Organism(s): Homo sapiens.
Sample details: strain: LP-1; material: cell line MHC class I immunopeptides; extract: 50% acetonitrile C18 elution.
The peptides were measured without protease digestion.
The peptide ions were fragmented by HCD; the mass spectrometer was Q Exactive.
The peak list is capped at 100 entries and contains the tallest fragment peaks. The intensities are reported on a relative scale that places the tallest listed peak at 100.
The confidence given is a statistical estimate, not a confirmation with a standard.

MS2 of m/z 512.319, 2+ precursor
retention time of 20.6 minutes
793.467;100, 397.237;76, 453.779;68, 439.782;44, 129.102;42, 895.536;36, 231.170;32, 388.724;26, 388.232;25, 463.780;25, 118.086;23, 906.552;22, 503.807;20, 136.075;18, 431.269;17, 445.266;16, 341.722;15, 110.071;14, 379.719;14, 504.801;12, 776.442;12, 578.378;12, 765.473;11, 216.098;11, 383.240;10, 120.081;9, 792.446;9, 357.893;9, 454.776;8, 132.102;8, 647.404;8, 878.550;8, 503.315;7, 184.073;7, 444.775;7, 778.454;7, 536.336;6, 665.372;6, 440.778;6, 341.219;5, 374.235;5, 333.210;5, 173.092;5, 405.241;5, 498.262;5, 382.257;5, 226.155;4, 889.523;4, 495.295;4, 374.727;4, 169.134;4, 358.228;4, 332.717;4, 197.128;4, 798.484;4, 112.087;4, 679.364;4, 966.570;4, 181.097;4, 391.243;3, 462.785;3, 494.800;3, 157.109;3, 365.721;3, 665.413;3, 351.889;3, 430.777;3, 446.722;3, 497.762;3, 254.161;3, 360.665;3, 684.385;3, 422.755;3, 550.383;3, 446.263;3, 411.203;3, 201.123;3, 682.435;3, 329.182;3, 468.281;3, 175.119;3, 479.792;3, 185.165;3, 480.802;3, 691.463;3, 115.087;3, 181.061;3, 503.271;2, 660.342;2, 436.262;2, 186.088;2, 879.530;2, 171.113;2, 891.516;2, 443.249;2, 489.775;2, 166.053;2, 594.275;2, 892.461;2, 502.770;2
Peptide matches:
* KPRPVSQLV - 99%
PTMs: none | Molecular formula: C46H82N14O12 | Explained intensity: 57% | Cleavages seen: 7 of 8 | Organism: Homo sapiens | Order taken from the database: P4-V5
Assigned peaks:
112.087 → immonium R-NH3
118.086 → y1
169.134 → PV-CO internal
197.128 → PV internal
216.098 → SQ internal
226.155 → b2
231.170 → y2
254.161 → PR internal
329.182 → SQL internal
333.210 → b6^2+
341.219 → y3-H2O
382.257 → b3
388.232 → b7-H2O^2+
388.724 → b7-NH3^2+
397.237 → b7^2+
444.775 → b8-H2O^2+
445.266 → b8-NH3^2+
446.263 → y4
453.779 → b8^2+
503.315 → p-H2O^2+
503.807 → p-NH3^2+
550.383 → a5
578.378 → b5
647.404 → b6-H2O
665.372 → PRPVSQ internal
665.413 → b6
765.473 → a7
776.442 → b7-NH3
793.467 → b7
798.484 → y7
889.523 → b8-NH3
895.536 → y8
906.552 → b8